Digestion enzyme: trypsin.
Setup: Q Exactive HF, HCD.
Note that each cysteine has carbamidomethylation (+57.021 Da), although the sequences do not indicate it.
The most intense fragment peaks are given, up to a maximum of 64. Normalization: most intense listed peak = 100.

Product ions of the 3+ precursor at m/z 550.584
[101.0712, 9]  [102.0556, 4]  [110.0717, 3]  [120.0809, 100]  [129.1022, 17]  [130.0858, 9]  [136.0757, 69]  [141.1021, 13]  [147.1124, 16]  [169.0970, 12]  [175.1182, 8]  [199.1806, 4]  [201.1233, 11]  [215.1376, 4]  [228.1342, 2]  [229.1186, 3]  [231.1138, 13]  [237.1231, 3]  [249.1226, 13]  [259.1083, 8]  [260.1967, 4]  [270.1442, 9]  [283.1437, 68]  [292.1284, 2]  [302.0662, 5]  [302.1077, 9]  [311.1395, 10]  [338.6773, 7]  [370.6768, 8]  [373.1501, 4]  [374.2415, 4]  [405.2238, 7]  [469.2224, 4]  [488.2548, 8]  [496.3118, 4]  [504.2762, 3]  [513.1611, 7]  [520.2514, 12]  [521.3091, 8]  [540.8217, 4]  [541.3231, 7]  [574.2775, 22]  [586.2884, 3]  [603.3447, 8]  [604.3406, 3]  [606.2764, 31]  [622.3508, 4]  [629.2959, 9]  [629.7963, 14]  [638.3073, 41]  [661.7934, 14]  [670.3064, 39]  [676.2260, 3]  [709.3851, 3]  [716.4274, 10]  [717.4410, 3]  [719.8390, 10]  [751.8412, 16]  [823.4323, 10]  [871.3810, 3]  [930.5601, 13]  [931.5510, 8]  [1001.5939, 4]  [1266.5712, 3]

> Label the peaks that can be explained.
y1 +R 175.1182
y3 +FM[+15.9949] 469.2224
y5^2 +RD 370.6768
y8^2 +IAD 520.2514
y10^2 +GD 606.2764
y11^2 +Q 670.3064
y12^2 +Y 751.8412
b2 +FY 311.1395
y3-64 405.2238
y5-64^2 338.6773
y8-64^2 488.2548
y10-64^2 574.2775
y11-64^2 638.3073
y11-17^2 661.7934
y12-64^2 719.8390
a2 283.1437
int(DI-28) 201.1233
int(DI) 229.1186
int(YQ) 292.1284
imm Q 101.0712
imm F 120.0809
imm Y 136.0757

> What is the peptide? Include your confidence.
1. FYQGDIADRDFM[+15.9949]R (confidence 0.99)
Likely co-fragmented peptide: EFNSTFNLK (2+), giving y1 147.1124, y2 260.1967, y3 374.2415, y4 521.3091, y5 622.3508, y6 709.3851, y7 823.4323